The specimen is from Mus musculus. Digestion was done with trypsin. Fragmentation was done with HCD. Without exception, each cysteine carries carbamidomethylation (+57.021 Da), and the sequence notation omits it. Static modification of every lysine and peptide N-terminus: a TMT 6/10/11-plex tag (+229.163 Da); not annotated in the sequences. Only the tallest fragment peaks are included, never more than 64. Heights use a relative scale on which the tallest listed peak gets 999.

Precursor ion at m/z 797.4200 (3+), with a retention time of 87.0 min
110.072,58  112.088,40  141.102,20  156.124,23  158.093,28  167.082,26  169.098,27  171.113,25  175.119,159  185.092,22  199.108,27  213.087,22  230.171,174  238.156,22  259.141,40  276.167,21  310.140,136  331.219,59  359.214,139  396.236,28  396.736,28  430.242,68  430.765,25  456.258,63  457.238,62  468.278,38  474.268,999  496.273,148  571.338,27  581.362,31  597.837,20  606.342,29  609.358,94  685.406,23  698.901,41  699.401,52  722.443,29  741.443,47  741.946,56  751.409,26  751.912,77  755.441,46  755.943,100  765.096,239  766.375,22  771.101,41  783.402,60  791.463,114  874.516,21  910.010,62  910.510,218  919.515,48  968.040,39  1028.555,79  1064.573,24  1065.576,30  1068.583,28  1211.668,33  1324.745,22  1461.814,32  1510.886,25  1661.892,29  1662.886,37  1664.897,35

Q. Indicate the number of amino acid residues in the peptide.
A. 19 amino acid residues.

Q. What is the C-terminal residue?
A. Arginine [R].

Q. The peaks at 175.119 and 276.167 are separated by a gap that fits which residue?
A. Taking the difference yields 101.048, in agreement with threonine (T), residue mass 101.048.

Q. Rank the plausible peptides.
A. EHLLS[+79.9663]PPRSPALPPDPTTR (confidence 0.99)

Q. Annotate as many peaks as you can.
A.
- 110.072: immonium H
- 112.088: immonium R-NH3
- 141.102: internal PA-CO
- 158.093: y1-NH3
- 167.082: internal SP-H2O
- 169.098: internal PA
- 171.113: internal PT-CO
- 175.119: y1
- 185.092: internal SP
- 199.108: internal PT
- 213.087: internal PD
- 230.171: intact tag
- 259.141: y2-NH3
- 276.167: y2
- 310.140: internal PPD
- 331.219: a1
- 359.214: b1
- 396.236: b5-H3PO4++
- 396.736: b5-H3PO4++ isotope
- 456.258: y4-H2O
- 457.238: y4-NH3
- 468.278: a2
- 474.268: y4
- 496.273: b2
- 571.338: b8-H3PO4++
- 581.362: a3
- 609.358: b3
- 698.901: b11-H3PO4++
- 699.401: b11-H3PO4++ isotope
- 722.443: b4
- 751.409: y14++
- 755.441: b12-H3PO4++
- 766.375: y7-NH3
- 783.402: y7
- 791.463: b5-H3PO4
- 910.010: b15-H3PO4++
- 1064.573: y10
- 1065.576: y10 isotope

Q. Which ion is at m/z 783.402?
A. m/z: 783.402 | Ion: y7 | Description: the last 7 residues (PPDPTTR), charge 1+